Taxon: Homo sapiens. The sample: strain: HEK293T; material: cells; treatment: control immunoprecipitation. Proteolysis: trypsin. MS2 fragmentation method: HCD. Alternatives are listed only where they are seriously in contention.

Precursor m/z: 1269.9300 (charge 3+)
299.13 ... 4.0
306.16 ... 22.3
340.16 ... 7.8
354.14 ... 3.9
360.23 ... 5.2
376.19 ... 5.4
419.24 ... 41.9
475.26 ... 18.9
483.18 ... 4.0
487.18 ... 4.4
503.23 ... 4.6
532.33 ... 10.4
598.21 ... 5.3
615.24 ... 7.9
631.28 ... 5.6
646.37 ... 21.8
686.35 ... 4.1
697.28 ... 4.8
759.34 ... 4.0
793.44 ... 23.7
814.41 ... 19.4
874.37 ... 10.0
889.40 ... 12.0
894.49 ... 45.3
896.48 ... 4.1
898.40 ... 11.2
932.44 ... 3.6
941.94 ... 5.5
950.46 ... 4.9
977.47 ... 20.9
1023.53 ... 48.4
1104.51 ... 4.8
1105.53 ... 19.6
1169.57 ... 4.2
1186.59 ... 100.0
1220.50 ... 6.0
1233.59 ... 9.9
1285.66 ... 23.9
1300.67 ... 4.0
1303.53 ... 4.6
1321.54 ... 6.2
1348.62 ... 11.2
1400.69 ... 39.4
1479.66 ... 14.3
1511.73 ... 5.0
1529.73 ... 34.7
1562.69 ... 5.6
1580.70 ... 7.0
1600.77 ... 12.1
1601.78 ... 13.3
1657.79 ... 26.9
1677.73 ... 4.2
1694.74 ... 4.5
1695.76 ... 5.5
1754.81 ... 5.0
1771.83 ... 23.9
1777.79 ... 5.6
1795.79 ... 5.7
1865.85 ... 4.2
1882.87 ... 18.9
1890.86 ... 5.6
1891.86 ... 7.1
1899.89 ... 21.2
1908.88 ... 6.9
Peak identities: 306.16 y2 | 419.24 y3 | 532.33 y4 | 646.37 y5 | 793.44 y6 | 894.49 y7 | 1023.53 y8 | 1186.59 y9 | 1285.66 y10 | 1400.69 y11 | 1529.73 y12 | 1600.77 y13 | 1657.79 y14 | 1771.83 y15 | 1899.89 y16 | 950.46 y16++ | 360.23 b3 | 475.26 b4 | 686.35 b6 | 814.41 b7 | 977.47 b8 | 1105.53 b9 | 1233.59 b10 | 1348.62 b11 | 1479.66 b12 | 1580.70 b13 | 1694.74 b14 | 1795.79 b15 | 1908.88 b16 | 1169.57 y9-NH3 | 1511.73 y12-H2O | 1754.81 y15-NH3 | 1882.87 y16-NH3 | 941.94 y16-NH3++ | 1562.69 b13-H2O | 1677.73 b14-NH3 | 1777.79 b15-H2O | 1890.86 b16-H2O | 1891.86 b16-NH3 | 340.16 int. PNQ | 376.19 int. FLD | 503.23 int. PNQY | 631.28 int. PNQYQ | 759.34 int. PNQYQQ | 1601.78 y13 iso1 | 1695.76 b14 iso1
ID: VFLDPNQYQQDMTNTIQNGAEDVYETFNIIMR
Posterior probability: 0.99
Competing matches: none in contention
Chemical formula: C166H251N43O56S2; Calculated monoisotopic mass: 3806.7556 Da; Mass error: +3.3 ppm; Bond coverage: 27 of 31; From protein: RNA helicase aquarius (AQR, O60306); Species: Homo sapiens; Order taken from the database: V1-L3, P5-N6, M31-R32